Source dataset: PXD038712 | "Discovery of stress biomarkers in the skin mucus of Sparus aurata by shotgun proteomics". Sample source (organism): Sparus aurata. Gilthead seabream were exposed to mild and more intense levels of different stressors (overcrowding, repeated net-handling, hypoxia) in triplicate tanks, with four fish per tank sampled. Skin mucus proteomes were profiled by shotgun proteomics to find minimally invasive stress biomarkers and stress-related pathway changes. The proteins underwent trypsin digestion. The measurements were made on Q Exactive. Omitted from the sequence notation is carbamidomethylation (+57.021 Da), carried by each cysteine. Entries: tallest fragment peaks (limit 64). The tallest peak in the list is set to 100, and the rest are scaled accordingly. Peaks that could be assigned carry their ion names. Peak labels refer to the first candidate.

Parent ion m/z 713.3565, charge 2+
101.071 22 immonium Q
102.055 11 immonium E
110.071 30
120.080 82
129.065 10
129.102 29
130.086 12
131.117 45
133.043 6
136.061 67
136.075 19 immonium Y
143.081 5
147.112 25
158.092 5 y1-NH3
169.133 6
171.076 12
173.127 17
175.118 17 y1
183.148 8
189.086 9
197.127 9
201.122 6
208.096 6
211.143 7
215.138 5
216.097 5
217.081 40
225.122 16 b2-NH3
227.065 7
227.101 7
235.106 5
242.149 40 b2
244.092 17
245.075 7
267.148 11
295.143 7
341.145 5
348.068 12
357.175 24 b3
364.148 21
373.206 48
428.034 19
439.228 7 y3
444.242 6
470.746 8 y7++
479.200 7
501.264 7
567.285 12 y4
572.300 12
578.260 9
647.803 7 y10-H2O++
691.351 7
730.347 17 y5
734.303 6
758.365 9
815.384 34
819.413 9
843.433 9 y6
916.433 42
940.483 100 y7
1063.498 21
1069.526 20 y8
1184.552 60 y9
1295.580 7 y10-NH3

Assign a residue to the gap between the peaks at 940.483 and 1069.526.
Observed difference: 129.043. Matching residue: glutamate (E). Residue mass: 129.043.

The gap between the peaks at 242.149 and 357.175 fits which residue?
The two peaks differ by 115.026; this matches aspartate (D), residue mass 115.027.

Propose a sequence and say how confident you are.
- LQDEPLYQTYR	0.99

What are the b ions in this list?
b2 and b3.

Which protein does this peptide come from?
Rho guanine nucleotide exchange factor 15b (arhgef15b, A0A671VR00), residues 505 to 515.

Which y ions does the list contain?
y1, y3, y4, y5, y6, y7, y8 and y9.